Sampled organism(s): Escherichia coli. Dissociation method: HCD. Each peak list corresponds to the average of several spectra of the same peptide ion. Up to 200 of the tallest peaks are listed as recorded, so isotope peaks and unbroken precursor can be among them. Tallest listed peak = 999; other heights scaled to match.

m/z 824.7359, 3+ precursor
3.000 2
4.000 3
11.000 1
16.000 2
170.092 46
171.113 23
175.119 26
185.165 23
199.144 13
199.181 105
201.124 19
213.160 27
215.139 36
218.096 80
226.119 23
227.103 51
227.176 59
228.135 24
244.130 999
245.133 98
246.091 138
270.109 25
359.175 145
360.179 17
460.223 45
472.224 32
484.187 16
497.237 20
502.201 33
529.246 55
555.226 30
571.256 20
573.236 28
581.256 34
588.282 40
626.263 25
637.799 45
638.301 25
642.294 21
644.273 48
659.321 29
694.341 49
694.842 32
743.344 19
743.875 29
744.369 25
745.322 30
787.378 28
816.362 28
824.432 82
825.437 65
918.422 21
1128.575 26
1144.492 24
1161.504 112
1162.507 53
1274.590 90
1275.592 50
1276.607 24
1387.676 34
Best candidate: NMITGAAQMDGAILVVAATDGPMPQ [secure, 99%]
Cleavages seen: 16 of 24
Ions assigned: 171.113 is internal-VA, 185.165 is internal-LV-CO, 199.144 is internal-VV, 199.181 is internal-IL-CO, 213.160 is internal-LV, 215.139 is internal-IT, 218.096 is a(2), 226.119 is y(2)-H2O, 227.103 is y(2)-NH3, 227.176 is internal-IL, 244.130 is y(2), 245.133 is internal-MI, 246.091 is b(2), 270.109 is internal-DGP, 359.175 is b(3), 360.179 is b(3) iso1, 460.223 is b(4), 472.224 is y(4), 529.246 is y(5), 571.256 is b(6)-NH3, 588.282 is b(6), 626.263 is y(6)-H2O, 642.294 is b(7)-NH3, 644.273 is y(6), 659.321 is b(7), 745.322 is y(7), 787.378 is b(8), 816.362 is y(8), 918.422 is b(9), 1161.504 is b(12), 1162.507 is b(12) iso1, 1274.590 is b(13), 1275.592 is b(13) iso1, 1276.607 is b(13) iso2, 1387.676 is b(14)